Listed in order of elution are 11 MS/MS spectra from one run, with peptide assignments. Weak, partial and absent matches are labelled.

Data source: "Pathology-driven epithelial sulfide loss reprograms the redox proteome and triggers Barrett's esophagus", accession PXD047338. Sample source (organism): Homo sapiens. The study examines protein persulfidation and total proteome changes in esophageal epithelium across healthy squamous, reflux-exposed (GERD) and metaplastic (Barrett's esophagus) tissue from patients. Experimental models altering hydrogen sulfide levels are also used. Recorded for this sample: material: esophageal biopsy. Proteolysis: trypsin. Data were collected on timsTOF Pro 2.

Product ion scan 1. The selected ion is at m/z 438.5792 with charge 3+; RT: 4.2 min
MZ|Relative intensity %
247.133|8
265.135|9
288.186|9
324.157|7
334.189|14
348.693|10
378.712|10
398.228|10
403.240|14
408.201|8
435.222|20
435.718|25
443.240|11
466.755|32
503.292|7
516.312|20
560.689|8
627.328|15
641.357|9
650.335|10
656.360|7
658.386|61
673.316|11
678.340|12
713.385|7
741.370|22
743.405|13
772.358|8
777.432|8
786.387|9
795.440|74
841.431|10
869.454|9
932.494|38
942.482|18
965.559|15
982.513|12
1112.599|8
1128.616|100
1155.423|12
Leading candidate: GKPVHHGVNQLK 70%
Annotated peaks:
| m/z | ion |
|---|---|
| 658.386 | y6 |
| 795.440 | y7 |
| 398.228 | y7^2+ |
| 932.494 | y8 |
| 466.755 | y8^2+ |
| 1128.616 | y10 |
| 656.360 | b6 |
| 713.385 | b7 |
| 641.357 | y6-17 |
| 334.189 | int. PVH |

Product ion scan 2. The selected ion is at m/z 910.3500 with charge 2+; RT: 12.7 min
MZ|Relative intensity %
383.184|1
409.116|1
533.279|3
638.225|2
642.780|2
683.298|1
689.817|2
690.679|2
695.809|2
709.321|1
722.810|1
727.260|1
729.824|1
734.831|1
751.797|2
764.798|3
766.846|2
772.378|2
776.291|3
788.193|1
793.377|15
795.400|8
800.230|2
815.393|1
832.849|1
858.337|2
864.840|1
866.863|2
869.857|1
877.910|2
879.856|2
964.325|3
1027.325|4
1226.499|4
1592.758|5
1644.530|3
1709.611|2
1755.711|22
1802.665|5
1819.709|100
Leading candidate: MGGGGAM[Dioxidation]NM[Oxidation]GDPYGSGGQK 25% or M[Dioxidation]GGGGAMNM[Oxidation]GDPYGSGGQK 10%
Annotated peaks for the first candidate:
| m/z | ion |
|---|---|
| 793.377 | y8 |
| 1226.499 | y12 |
| 1027.325 | b11 |
| 1819.709 | prec |

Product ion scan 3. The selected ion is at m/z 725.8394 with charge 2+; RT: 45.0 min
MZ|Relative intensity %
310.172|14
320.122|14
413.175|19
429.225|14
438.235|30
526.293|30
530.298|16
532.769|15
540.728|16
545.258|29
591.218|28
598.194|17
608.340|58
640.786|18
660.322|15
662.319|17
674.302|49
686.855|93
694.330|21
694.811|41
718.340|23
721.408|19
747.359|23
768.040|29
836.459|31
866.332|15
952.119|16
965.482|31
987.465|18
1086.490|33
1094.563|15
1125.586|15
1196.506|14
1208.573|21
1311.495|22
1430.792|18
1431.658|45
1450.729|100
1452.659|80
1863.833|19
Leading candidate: NAGNEQ[Deamidated]DLGIQYK 80% or NAGN[Deamidated]EQDLGIQYK 20%
Annotated peaks for the first candidate:
| m/z | ion |
|---|---|
| 310.172 | y2 |
| 438.235 | y3 |
| 608.340 | y5 |
| 836.459 | y7 |
| 965.482 | y8 |
| 1208.573 | y10 |
| 660.322 | y12-17^2+ |

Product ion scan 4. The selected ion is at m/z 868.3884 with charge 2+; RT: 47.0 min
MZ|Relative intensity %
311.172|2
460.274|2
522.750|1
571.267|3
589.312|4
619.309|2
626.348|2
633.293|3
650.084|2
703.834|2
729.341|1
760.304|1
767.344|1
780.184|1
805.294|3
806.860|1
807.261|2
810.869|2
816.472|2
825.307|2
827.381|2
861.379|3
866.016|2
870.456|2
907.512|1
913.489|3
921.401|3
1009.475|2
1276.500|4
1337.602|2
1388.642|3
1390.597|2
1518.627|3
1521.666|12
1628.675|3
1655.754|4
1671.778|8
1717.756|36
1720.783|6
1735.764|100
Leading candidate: DVDAAYM[Oxidation]NKVELEAK, carrying an aluminium ion in place of three protons (+23.958 Da) at an undetermined site 40%
Annotated peaks:
| m/z | ion |
|---|---|
| 460.274 | y4 |
| 589.312 | y5 |
| 816.472 | y7 |
| 1521.666 | y13 |
| 810.869 | y14^2+ |
| 1276.500 | b11 |
| 1518.627 | b13 |
| 913.489 | y8-17 |
| 1735.764 | prec |

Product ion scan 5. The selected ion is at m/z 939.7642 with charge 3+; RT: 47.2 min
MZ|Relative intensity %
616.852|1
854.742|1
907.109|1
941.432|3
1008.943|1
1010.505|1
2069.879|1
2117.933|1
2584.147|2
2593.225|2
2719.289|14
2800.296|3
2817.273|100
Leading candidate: SKGHYEVTGSDDETGKLQGS[Phospho]GVSLASK 10% or SKGHYEVTGSDDETGKLQGSGVS[Phospho]LASK 10% or SKGHYEVTGSDDETGKLQGSGVSLAS[Phospho]K 10% or SKGHYEVTGS[Phospho]DDETGKLQGSGVSLASK 10%
Annotated peaks for the first candidate:
| m/z | ion |
|---|---|
| 1008.943 | y20^2+ |
| 2584.147 | b25 |
| 941.432 | b9-18 |
| 907.109 | prec-98^3+ |

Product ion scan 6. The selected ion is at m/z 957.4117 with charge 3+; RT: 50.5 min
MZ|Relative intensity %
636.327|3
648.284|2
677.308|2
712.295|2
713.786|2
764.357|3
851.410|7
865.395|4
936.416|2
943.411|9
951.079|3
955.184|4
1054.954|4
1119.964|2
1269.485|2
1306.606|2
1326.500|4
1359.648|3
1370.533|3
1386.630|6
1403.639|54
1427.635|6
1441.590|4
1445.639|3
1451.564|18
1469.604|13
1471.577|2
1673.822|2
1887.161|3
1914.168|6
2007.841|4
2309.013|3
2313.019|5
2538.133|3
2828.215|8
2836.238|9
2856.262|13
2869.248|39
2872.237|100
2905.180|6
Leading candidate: WM[Oxidation]QVSNPEAGETVPGGQAQTGASTESGR, carrying a sodium ion in place of a proton (+21.982 Da) at an undetermined site 25% or W[Oxidation]MQVSNPEAGETVPGGQAQTGASTESGR plus a sodium ion in place of a proton (+21.982 Da), site not determined 15%
Annotated peaks for the first candidate:
| m/z | ion |
|---|---|
| 764.357 | y8 |
| 1306.606 | y14 |
| 648.284 | b5 |
| 1386.630 | y15-17 |

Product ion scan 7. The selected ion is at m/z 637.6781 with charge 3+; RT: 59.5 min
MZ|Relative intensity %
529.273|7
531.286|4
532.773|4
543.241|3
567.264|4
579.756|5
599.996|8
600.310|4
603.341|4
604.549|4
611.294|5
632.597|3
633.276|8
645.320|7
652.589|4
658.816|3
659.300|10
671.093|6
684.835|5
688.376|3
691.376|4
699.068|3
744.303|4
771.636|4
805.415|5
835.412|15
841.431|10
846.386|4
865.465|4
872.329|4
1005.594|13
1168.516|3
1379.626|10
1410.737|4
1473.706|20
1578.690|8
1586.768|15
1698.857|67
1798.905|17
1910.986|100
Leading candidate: LVLIRHGESAW[Trp->Kynurenin]NLENR 40%
Annotated peaks:
| m/z | ion |
|---|---|
| 531.286 | y4 |
| 645.320 | y5 |
| 835.412 | y6 |
| 1698.857 | y14 |
| 1005.594 | b9 |
| 841.431 | y14-17^2+ |

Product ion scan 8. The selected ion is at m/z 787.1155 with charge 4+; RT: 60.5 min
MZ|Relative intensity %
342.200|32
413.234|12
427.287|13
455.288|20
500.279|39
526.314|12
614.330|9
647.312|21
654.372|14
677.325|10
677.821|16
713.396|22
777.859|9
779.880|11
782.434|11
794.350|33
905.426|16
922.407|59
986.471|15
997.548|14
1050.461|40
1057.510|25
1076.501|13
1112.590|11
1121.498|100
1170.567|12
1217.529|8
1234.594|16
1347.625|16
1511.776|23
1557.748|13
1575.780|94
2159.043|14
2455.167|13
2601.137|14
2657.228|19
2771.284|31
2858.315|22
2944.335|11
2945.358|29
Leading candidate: EASSGGGGSSSNFHINVEESVDGQVVSSHKR as its M+1 isotope 35% or EASSGGGGSSSN[Deamidated]FHINVEESVDGQVVSSHKR 10% or EASSGGGGSSSNFHIN[Deamidated]VEESVDGQVVSSHKR 10%
Annotated peaks for the first candidate:
| m/z | ion |
|---|---|
| 614.330 | y5 |
| 713.396 | y6 |
| 997.548 | y9 |
| 2455.167 | y22 |
| 2944.335 | y29 |
| 2601.137 | b27-17 |
| 2945.358 | y29 M+1 |

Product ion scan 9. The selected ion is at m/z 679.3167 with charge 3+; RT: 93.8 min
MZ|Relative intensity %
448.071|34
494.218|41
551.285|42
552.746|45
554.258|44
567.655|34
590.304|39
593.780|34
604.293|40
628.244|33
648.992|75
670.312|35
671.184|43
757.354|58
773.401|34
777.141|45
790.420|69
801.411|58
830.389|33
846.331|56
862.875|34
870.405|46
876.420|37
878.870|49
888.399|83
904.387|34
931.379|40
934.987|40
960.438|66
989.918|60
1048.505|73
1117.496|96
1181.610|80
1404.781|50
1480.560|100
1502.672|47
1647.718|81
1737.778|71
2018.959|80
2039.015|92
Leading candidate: FLESQM[Oxidation]VIEESILQSDK with an aluminium ion in place of three protons (+23.958 Da); the site is not settled 40%
Annotated peaks:
| m/z | ion |
|---|---|
| 590.304 | y5 |
| 790.420 | y7 |
| 1048.505 | y9 |
| 888.399 | y15^2+ |
| 1117.496 | b9 |
| 773.401 | y7-17 |

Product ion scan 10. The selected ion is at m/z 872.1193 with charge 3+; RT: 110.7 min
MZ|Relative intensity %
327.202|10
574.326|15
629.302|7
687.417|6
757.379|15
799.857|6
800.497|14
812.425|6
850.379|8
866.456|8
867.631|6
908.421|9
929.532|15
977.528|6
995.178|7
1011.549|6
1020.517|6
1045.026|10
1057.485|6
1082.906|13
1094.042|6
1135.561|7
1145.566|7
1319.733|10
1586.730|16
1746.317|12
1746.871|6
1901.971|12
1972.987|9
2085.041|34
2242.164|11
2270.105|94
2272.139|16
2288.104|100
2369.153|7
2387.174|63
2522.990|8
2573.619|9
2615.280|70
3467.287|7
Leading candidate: NLVW[Oxidation]NAGALHYSDEVEIIQGLTR 30%
Annotated peaks:
| m/z | ion |
|---|---|
| 574.326 | y5 |
| 687.417 | y6 |
| 800.497 | y7 |
| 929.532 | y8 |
| 2288.104 | y20 |
| 2387.174 | y21 |
| 327.202 | b3 |
| 1586.730 | b14 |
| 2270.105 | y20-18 |
| 1135.561 | y20-18^2+ |
| 2369.153 | y21-18 |

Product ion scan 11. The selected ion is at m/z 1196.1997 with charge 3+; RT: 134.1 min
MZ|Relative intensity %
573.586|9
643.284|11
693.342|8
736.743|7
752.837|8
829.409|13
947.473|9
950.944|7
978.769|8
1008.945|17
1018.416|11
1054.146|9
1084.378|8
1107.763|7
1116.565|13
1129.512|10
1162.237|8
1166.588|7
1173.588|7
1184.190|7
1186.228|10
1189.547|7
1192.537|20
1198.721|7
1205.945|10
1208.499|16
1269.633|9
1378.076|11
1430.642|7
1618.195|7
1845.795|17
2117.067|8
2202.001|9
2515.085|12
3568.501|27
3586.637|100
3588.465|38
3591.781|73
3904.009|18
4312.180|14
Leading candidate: no reliable match